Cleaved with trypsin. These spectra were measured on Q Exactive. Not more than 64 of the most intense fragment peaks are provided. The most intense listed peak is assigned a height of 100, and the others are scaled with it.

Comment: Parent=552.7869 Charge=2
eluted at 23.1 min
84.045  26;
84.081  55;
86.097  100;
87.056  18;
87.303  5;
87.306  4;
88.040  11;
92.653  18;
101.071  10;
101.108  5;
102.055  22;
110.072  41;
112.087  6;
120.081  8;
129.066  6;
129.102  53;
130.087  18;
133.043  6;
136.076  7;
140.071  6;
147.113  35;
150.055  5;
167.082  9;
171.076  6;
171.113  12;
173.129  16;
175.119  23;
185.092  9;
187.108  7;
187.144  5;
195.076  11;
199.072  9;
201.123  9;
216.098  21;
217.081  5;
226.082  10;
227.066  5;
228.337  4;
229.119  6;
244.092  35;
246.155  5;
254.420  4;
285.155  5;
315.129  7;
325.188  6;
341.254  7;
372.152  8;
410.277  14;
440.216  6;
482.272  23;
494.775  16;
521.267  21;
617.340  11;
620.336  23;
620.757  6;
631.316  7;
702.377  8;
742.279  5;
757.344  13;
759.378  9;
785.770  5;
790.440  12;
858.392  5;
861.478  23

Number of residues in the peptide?
11 residues long.

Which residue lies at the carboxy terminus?
R, arginine.

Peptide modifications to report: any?
Nope.

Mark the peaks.
84.045 is imm. E-H2O, 86.097 is imm. L/I, 87.056 is a(1), 102.055 is imm. E, 112.087 is imm. R-NH3, 175.119 is y(1), 216.098 is a(2), 226.082 is b(2)-H2O, 227.066 is b(2)-NH3, 244.092 is b(2), 246.155 is y(2), 315.129 is b(3), 372.152 is b(4), 521.267 is y(5), 620.336 is y(6), 790.440 is y(8), 861.478 is y(9)

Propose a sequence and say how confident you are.
1. NEAGIVSSTAR (confidence 0.99)